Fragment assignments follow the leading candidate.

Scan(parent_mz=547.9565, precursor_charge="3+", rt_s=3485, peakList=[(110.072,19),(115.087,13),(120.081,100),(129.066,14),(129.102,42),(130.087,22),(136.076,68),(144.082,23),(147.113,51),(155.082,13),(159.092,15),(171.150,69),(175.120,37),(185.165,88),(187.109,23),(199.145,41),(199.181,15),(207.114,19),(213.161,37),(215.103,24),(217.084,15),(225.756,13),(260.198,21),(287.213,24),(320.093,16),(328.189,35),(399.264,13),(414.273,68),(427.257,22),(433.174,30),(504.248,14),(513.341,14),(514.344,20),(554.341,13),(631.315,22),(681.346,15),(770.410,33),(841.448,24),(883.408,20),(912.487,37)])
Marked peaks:
- 120.081: immonium F
- 129.102: y1-H2O
- 130.087: y1-NH3
- 147.113: y1
- 171.150: a2
- 199.145: b2
- 260.198: y2
- 320.093: int. GM[Oxidation]D
- 433.174: int. IGM[Oxidation]D
- 554.341: y4
- 631.315: b6
- 770.410: y6
- 841.448: y7
- 912.487: y8
Plausible peptides:
1. VVIGM[Oxidation]DVAASEFFLK (confident, 99%)
Modified residues: oxidation on M5; Precursor error: -0.4 ppm; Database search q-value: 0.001; Neutral mass: 1640.848 Da; Stretches of unproven order: I3-D6, S10-E11

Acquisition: The protein sample was treated with trypsin for digestion. Fragmented by HCD.